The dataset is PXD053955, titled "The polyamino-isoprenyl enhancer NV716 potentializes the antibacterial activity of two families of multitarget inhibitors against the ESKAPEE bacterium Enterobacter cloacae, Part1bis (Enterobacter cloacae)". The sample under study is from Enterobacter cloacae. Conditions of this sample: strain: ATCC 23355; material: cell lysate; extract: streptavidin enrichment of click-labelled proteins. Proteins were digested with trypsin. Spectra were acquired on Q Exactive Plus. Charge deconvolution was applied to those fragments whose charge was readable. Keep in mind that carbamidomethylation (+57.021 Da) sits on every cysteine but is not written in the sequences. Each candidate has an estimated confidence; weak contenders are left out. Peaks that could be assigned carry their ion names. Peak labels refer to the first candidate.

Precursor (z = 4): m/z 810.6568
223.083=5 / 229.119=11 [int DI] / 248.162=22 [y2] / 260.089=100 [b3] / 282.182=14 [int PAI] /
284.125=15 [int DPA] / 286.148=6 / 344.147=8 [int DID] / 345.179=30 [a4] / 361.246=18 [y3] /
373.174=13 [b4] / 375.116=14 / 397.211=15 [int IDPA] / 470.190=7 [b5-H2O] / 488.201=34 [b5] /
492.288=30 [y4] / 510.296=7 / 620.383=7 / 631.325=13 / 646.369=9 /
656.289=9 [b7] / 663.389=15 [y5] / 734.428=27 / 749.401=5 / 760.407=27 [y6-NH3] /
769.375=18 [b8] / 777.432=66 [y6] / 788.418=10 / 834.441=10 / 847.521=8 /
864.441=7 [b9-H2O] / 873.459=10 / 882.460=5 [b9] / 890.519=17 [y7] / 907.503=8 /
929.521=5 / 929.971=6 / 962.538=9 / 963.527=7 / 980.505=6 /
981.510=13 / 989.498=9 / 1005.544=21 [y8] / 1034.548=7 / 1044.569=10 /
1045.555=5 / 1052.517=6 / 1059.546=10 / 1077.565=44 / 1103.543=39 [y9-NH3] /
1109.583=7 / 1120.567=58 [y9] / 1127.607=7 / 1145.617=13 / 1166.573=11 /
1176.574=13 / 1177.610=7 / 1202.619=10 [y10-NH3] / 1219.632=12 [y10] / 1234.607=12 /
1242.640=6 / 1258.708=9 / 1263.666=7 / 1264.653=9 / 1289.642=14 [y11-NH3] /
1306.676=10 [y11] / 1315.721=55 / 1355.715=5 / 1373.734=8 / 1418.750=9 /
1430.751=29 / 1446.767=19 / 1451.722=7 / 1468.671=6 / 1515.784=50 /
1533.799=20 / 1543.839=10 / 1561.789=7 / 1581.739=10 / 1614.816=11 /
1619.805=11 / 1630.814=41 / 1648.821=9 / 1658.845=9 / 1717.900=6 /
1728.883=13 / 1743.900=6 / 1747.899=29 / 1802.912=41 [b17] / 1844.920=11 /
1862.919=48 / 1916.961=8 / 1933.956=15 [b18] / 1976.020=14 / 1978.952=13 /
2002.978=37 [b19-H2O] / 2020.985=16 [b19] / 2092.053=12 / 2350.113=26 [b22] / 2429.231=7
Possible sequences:
* SGDIDPAIIFHLHDTLGMSVDDINK[+43.0058]MLTK	90%
Mods: carbamylation on K25; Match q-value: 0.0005; Observed mass: 3238.598 Da; Order taken from the database: S1-D3, P6-A7, F10-G17, T28-K29